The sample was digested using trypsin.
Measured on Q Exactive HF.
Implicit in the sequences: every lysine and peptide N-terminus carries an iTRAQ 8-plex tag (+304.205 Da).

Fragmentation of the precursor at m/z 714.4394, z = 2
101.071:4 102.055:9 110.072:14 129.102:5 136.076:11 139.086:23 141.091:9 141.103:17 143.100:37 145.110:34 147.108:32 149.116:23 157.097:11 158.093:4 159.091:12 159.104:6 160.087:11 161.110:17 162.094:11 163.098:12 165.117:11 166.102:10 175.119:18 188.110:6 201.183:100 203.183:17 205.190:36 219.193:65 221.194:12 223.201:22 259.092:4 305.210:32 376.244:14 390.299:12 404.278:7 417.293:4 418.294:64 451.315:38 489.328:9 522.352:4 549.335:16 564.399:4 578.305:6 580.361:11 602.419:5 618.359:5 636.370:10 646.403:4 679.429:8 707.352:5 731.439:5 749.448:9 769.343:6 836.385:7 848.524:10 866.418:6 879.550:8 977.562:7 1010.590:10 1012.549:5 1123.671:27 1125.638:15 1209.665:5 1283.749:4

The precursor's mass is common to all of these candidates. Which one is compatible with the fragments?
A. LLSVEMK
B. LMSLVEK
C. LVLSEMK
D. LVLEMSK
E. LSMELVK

LMSLVEK, candidate B.

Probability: 0.99
Fragment matches: 451.315 [y1], 580.361 [y2], 679.429 [y3], 879.550 [y5], 1010.590 [y6], 418.294 [b1], 549.335 [b2], 636.370 [b3], 749.448 [b4], 848.524 [b5], 977.562 [b6], 618.359 [b3-H2O], 731.439 [b4-H2O], 390.299 [a1], 102.055 [imm(E)]